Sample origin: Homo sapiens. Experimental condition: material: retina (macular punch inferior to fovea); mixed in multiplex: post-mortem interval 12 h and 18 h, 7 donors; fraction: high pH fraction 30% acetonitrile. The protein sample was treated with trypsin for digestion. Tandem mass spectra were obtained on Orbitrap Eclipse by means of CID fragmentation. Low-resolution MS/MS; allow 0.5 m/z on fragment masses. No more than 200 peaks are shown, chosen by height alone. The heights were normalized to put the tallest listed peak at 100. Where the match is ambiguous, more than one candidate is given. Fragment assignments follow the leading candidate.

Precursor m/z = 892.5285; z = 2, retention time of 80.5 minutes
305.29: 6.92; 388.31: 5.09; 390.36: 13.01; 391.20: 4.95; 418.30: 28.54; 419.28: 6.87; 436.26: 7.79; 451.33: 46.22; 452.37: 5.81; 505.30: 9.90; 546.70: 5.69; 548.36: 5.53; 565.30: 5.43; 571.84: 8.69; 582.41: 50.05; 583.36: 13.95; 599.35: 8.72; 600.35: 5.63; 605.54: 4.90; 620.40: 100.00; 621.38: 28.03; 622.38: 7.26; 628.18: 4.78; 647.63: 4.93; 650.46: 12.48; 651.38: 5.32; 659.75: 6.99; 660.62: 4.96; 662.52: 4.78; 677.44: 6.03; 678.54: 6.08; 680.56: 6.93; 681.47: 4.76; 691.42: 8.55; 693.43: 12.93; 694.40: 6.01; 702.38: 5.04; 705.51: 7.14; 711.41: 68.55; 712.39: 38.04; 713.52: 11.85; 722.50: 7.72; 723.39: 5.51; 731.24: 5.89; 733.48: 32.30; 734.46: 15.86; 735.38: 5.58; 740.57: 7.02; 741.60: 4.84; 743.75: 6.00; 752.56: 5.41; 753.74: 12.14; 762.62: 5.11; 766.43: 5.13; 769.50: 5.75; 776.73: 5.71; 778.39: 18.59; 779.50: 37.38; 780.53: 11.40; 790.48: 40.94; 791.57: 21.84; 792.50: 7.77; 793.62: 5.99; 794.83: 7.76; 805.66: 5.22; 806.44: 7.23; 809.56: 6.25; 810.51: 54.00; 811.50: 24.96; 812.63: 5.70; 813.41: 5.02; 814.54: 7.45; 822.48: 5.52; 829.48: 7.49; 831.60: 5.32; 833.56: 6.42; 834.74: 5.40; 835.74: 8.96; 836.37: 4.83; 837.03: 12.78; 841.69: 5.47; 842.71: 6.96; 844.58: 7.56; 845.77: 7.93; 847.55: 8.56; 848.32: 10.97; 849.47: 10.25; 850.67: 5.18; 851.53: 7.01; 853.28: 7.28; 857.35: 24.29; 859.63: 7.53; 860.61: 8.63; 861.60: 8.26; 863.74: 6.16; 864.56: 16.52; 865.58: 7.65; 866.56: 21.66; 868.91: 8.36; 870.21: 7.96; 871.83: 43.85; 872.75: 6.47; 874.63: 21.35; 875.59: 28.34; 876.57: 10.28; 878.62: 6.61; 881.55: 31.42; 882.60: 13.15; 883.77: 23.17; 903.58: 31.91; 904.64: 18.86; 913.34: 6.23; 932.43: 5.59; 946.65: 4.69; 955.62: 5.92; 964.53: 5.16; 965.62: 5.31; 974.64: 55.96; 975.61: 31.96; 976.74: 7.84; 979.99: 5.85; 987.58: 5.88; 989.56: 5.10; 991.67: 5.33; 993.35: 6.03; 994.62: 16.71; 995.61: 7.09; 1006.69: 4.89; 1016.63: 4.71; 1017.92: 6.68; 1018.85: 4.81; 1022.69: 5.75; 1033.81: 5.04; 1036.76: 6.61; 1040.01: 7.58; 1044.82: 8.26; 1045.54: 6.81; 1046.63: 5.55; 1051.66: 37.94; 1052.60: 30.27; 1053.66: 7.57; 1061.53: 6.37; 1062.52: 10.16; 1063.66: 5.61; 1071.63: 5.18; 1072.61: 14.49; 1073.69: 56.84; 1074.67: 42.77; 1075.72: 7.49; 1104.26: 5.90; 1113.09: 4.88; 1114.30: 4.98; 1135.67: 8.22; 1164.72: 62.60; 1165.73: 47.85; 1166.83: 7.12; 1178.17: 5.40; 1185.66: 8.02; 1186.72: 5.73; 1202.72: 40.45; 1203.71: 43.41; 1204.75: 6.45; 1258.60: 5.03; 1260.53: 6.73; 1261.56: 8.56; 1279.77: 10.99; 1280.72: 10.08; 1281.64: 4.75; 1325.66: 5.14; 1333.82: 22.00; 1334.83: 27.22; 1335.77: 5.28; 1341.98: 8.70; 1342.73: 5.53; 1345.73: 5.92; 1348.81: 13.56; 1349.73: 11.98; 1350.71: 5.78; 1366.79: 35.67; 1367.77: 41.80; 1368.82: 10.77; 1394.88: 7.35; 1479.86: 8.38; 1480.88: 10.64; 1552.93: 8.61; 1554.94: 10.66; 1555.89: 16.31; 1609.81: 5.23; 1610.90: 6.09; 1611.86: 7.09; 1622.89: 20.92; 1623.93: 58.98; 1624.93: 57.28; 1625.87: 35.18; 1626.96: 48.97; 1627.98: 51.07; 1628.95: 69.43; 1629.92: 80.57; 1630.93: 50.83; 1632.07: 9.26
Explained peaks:
- 390.36: a1
- 418.30: b1
- 419.28: b1 iso1
- 451.33: y1
- 452.37: y1 iso1
- 505.30: b2
- 582.41: y2
- 583.36: y2 iso1
- 620.40: b3
- 621.38: b3 iso1
- 693.43: y3-H2O
- 705.51: a4
- 711.41: y3
- 712.39: y3 iso1
- 733.48: b4
- 734.46: b4 iso1
- 790.48: b5
- 791.57: b5 iso1
- 810.51: y4
- 811.50: y4 iso1
- 864.56: y5-NH3
- 865.58: y5-NH3 iso1
- 875.59: a6
- 881.55: y5
- 882.60: y5 iso1
- 883.77: parent-H2O++
- 903.58: b6
- 904.64: b6 iso1
- 974.64: b7
- 975.61: b7 iso1
- 994.62: y6
- 995.61: y6 iso1
- 1051.66: y7
- 1052.60: y7 iso1
- 1073.69: b8
- 1074.67: b8 iso1
- 1164.72: y8
- 1165.73: y8 iso1
- 1202.72: b9
- 1279.77: y9
- 1280.72: y9 iso1
- 1333.82: b10
- 1348.81: y10-H2O
- 1366.79: y10
First choice: (tmtpro)-LSDLGLAVEMK(tmtpro) (prob. 0.99)
Mods: a TMTpro tag on the N-terminus and a TMTpro tag on K11
Chemical formula: C67[13C]14H140N14[15N]4O23S
Theoretical neutral mass: 1783.0411 Da
Precursor error: +0.8 ppm
Bond coverage: 10 of 10
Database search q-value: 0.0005
Protein: Rhodopsin kinase GRK7 (GRK7, Q8WTQ7)
Residues: 332-342
Neutral mass: 1783.042 Da